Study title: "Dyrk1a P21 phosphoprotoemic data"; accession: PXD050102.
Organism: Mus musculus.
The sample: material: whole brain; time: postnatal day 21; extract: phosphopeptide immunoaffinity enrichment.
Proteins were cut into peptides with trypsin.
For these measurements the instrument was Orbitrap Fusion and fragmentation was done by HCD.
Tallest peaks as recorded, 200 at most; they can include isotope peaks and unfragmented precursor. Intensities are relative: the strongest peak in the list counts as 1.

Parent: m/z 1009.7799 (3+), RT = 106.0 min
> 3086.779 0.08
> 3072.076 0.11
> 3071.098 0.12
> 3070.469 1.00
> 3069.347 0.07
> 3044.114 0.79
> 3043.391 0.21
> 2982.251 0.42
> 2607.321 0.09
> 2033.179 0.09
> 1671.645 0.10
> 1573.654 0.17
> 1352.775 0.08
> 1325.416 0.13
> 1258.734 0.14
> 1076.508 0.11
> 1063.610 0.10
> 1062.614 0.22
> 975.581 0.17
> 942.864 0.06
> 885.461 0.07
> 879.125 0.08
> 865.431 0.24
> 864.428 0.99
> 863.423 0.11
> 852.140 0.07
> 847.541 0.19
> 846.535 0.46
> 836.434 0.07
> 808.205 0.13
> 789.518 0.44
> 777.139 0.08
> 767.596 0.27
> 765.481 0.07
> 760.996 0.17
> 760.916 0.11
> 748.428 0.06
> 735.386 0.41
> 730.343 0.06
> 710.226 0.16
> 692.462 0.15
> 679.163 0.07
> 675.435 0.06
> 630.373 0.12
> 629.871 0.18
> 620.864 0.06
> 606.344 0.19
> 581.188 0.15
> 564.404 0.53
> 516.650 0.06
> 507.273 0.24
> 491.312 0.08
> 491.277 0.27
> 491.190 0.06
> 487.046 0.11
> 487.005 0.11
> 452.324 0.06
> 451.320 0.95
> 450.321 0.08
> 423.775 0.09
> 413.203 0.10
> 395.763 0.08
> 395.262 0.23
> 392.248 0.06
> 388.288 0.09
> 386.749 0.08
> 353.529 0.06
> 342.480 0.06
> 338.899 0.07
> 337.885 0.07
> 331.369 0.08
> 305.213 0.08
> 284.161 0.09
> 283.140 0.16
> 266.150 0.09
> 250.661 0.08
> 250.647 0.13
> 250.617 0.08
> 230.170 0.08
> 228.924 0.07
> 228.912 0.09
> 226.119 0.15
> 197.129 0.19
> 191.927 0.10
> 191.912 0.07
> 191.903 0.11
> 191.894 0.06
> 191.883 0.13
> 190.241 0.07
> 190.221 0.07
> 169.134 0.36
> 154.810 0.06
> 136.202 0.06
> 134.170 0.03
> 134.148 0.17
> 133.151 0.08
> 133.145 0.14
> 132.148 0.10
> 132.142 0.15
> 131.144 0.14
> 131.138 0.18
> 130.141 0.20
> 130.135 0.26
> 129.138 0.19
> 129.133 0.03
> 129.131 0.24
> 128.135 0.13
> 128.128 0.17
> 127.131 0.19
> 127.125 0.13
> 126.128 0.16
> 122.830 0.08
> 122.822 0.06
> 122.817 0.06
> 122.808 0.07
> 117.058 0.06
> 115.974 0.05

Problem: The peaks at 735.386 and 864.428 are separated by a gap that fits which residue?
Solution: The gap is 129.042, which matches glutamate (E), residue mass 129.043.

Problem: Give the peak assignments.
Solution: 126.128 reporter, 127.125 reporter, 127.131 reporter, 128.128 reporter, 128.135 reporter, 129.131 reporter, 129.133 reporter, 129.138 reporter, 130.135 reporter, 130.141 reporter, 131.138 reporter, 131.144 reporter, 132.142 reporter, 132.148 reporter, 133.145 reporter, 133.151 reporter, 134.148 reporter, 266.150 int(PVS-H2O), 283.140 int(GPQ), 284.161 int(PVS), 305.213 whole tag, 386.749 y4-NH3++, 392.248 b1, 395.262 y4++, 395.763 y4++ M+1, 413.203 int(EPVS), 423.775 y5++, 451.320 y1, 452.324 y1 M+1, 507.273 b2, 564.404 y2, 606.344 b3, 620.864 y9-H2O++, 629.871 y9++, 630.373 y9++ M+1, 675.435 y3-NH3, 692.462 y3, 735.386 b4, 777.139 int(PDS(+79.97)S(+79.97)DD), 789.518 y4, 836.434 a5, 846.535 y5, 847.541 y5 M+1, 864.428 b5, 865.431 b5 M+1, 975.581 y6, 1062.614 y7, 1063.610 y7 M+1, 1076.508 b7, 1258.734 y9

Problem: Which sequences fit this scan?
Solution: (+304.21)-SDVEEPDS(+79.97)S(+79.97)DDEPVSEGPQLK(+304.21) 99%

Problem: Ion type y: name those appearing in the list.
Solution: y1, y2, y3, y4, y5, y6, y7 and y9.

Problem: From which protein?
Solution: Ceramide synthase 4 (Cers4, Q9D6J1), residues 342 to 362.

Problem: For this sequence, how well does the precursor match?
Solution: The calculated m/z equals 1009.7799; accordingly, the error equals 0.0 ppm.

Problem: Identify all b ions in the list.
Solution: b1, b2, b3, b4, b5 and b7.